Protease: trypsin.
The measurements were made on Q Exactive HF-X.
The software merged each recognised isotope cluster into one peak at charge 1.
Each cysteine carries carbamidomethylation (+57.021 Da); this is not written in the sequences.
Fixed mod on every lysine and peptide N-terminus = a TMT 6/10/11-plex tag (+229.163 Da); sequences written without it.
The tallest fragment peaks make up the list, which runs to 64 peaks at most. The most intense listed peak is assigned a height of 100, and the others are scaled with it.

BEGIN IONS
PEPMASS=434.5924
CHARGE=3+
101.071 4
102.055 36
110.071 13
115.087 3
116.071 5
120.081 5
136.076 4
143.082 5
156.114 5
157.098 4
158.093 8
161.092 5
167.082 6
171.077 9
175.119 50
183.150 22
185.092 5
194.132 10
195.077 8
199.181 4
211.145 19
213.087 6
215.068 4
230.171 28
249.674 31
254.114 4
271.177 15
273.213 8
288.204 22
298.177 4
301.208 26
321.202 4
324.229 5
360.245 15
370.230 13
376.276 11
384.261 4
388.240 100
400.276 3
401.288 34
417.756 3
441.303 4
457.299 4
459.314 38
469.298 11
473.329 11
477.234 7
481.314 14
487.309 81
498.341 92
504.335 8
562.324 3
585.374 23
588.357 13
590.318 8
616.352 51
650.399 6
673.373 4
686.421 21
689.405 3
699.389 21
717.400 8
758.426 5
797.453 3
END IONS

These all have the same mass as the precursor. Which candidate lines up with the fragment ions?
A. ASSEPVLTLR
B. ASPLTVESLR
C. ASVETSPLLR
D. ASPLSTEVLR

Candidate C. b and y ions matched: 4 for A, 4 for B, 12 for C and 4 for D.

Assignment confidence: very high
Labelled peaks:
388.240  b2
498.341  y4
487.309  b3
616.352  b4
175.119  y1
459.314  a3
102.055  imm. E
401.288  y3
249.674  y4++
230.171  whole tag
301.208  b1
585.374  y5
183.150  PL-CO internal
288.204  y2
686.421  y6
699.389  b5-H2O
211.145  PL internal
360.245  a2
271.177  y2-NH3
481.314  y4-NH3
588.357  a4
370.230  b2-H2O
469.298  b3-H2O
158.093  y1-NH3
273.213  a1
717.400  b5
167.082  SP-H2O internal
185.092  SP internal
324.229  PLL internal
384.261  y3-NH3
157.098  SP-CO internal
298.177  SPL internal
797.453  y7-H2O
689.405  a5